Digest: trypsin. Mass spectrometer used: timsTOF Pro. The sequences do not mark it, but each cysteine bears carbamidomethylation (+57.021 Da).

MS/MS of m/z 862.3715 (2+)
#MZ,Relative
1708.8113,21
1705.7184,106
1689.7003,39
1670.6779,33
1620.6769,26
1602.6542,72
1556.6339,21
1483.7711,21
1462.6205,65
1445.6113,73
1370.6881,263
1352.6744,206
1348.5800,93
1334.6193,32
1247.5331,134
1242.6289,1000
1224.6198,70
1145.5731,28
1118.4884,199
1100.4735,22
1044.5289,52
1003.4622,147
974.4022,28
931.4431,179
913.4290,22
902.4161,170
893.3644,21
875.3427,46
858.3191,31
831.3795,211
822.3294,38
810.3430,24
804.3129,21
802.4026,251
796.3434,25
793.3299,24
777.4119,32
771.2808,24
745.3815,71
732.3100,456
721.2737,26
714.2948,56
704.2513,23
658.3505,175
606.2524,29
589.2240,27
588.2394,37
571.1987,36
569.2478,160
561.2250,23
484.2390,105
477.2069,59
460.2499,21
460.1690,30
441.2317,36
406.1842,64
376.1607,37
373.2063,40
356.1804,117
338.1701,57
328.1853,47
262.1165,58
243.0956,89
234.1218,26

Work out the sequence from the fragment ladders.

The 2+ precursor at m/z 862.3715 corresponds to a neutral mass of 1722.728 Da.

Beginning at water plus a proton (19.018), read the y ions from the C-terminus:
y 406.1842: +387.1664 = a gap that this step does not resolve
y 569.2478: +163.0636 = Y
y 732.3100: +163.0622 = Y
y 831.3795: +99.0695 = V
y 902.4161: +71.0366 = A
y 1003.4622: +101.0461 = T
y 1118.4884: +115.0262 = D
y 1247.5331: +129.0447 = E
y 1348.5800: +101.0469 = T
y 1462.6205: +114.0405 = N
Subtracting the last y ion from MH+: 261.12 = a gap that may be F + N (this step gives no order)

b ladder from the N-terminus, baseline proton = 1.007:
b2 262.1165: +261.1092 = a gap that may be F + N (this step gives no order)
b3 376.1607: +114.0442 = N
b4 477.2069: +101.0462 = T
b5 606.2524: +129.0455 = E
b6 721.2737: +115.0213 = D
b7 822.3294: +101.0557 = T
b8 893.3644: +71.0350 = A

What the steps support is [261.1092 Da]NTEDTAVYY[387.1664 Da]; they leave the rest open.

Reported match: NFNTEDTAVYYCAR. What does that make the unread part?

Gap 261.1092 -> NF (261.111)
Gap 387.1664 -> C[Carbamidomethyl]AR (387.169)
Its calculated mass is 1722.731 Da, and the precursor gives 1722.728.

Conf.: very strong
Marked peaks: a2 = 234.1218 | b2 = 262.1165 | b3 = 376.1607 | y3 = 406.1842 | int. NTED = 460.1690 | b4 = 477.2069 | y4 = 569.2478 | b5-H2O = 588.2394 | b5-NH3 = 589.2240 | b5 = 606.2524 | b6-NH3 = 704.2513 | b6 = 721.2737 | y5 = 732.3100 | y13-H2O++ = 796.3434 | b7-H2O = 804.3129 | b7 = 822.3294 | y6 = 831.3795 | b8-H2O = 875.3427 | b8 = 893.3644 | y7 = 902.4161 | y8 = 1003.4622 | y9-H2O = 1100.4735 | y9 = 1118.4884 | y10 = 1247.5331 | y11 = 1348.5800 | y12 = 1462.6205